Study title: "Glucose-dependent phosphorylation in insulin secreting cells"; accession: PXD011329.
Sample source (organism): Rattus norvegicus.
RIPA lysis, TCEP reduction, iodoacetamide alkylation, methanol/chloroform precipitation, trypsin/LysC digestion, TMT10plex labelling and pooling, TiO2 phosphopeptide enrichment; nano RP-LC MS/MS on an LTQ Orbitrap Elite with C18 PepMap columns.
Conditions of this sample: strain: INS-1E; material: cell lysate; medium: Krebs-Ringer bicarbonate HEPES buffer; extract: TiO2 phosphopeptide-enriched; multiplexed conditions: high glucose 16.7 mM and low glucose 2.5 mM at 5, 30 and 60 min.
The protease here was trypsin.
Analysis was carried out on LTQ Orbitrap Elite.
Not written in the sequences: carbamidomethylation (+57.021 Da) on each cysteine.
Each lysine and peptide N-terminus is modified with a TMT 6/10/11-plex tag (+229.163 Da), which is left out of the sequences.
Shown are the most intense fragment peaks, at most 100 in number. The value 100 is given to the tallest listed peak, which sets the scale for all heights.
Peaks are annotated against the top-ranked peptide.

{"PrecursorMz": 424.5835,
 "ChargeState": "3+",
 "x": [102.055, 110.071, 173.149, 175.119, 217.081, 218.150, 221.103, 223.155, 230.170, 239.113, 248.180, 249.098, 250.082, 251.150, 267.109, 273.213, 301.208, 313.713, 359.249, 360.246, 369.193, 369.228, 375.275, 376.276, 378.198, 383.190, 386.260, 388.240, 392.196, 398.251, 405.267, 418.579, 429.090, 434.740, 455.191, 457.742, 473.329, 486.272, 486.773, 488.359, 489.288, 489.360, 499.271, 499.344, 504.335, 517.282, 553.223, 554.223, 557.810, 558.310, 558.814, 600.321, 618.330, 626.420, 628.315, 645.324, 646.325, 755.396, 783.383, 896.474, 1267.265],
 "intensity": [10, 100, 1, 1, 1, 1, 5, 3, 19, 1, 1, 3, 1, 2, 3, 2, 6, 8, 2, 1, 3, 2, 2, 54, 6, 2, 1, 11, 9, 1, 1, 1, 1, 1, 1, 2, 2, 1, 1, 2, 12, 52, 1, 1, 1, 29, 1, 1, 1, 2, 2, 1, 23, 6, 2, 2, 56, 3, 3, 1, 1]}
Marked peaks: 376.276 is y1+ +K, 489.360 is y2+ +L, 626.420 is y3+ +H, 313.713 is y3++, 486.272 is y6++ +SEE, 301.208 is b1+ +A, 388.240 is b2+ +S, 517.282 is b3+ +E, 646.325 is b4+ +E, 783.383 is b5+ +H, 392.196 is b5++, 896.474 is b6+ +L, 359.249 is y1-NH3+, 369.228 is y4-H2O++, 499.271 is b3-H2O+, 628.315 is b4-H2O+, 383.190 is b5-H2O++, 273.213 is a1+, 360.246 is a2+, 489.288 is a3+, 618.330 is a4+, 418.579 is prec-H2O+++, 217.081 is internal SE, 223.155 is internal HL-CO, 239.113 is internal EH-CO, 249.098 is internal EH-H2O, 251.150 is internal HL, 267.109 is internal EH, 102.055 is E immonium, 110.071 is H immonium, 230.170 is cleaved tag, 486.773 is y6++ M+1
Sequence: ASEEHLK, confident
Modified residues: only the fixed ones
Elemental formula: C50[13C]8H96N12[15N]2O17
Error: -0.0 ppm
Bond coverage: 6 of 6
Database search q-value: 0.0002
Taxon: Rattus norvegicus
Observed mass: 1270.729 Da
Order not fixed by the main ion series: none